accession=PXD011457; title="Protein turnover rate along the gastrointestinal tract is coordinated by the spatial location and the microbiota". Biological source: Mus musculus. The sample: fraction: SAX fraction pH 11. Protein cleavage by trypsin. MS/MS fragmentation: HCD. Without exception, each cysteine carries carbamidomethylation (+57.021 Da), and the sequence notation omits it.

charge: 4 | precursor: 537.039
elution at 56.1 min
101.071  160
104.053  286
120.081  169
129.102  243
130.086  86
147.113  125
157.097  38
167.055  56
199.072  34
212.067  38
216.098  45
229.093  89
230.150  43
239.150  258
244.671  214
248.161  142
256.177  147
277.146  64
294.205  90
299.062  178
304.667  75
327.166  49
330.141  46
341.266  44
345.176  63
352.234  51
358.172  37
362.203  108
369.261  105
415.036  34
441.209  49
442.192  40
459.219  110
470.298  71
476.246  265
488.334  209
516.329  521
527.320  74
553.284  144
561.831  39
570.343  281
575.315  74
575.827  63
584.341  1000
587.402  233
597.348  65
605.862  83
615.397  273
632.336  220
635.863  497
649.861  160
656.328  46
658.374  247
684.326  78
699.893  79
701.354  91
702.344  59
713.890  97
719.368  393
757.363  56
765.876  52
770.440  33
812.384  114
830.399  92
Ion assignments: y1 (147.113), y2 (248.161), y3 (362.203), y4 (476.246), y5 (575.315), y6 (632.336), y7 (719.368), y14 2+ (765.876), b2 (256.177), b3 (369.261), b4 (516.329), b5 (615.397), b8 2+ (470.298), b9 2+ (527.320), b10 2+ (584.341), b11 2+ (649.861), b12 2+ (713.890), y1-H2O (129.102), y1-NH3 (130.086), y2-H2O (230.150), y3-NH3 (345.176), y4-NH3 (459.219), y7-H2O (701.354), y7-NH3 (702.344), y8-NH3 (830.399), y14-NH3 2+ (757.363), b2-NH3 (239.150), b2-NH3 2+ (120.081), b3-NH3 (352.234), b10-NH3 2+ (575.827), a3 (341.266), a4 (488.334), a5 (587.402), int(GV) (157.097), int(QS) (216.098), int(NN) (229.093), int(NNT) (330.141), int(SGVN) (358.172), int(PARNN) (553.284), int(PARNNM) (684.326), immonium Q (101.071), immonium M (104.053)
Match: VRIFVPARNNMQSGVNNTK (confidence 99%)
Elemental formula: C91H153N31O27S; Share of listed intensity explained: 73%; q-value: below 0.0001; Source protein: NADH dehydrogenase [ubiquinone] iron-sulfur protein 4, mitochondrial (Ndufs4, Q9CXZ1); Location: 77-95; Species: Mus musculus; Precursor neutral mass: 2144.127 Da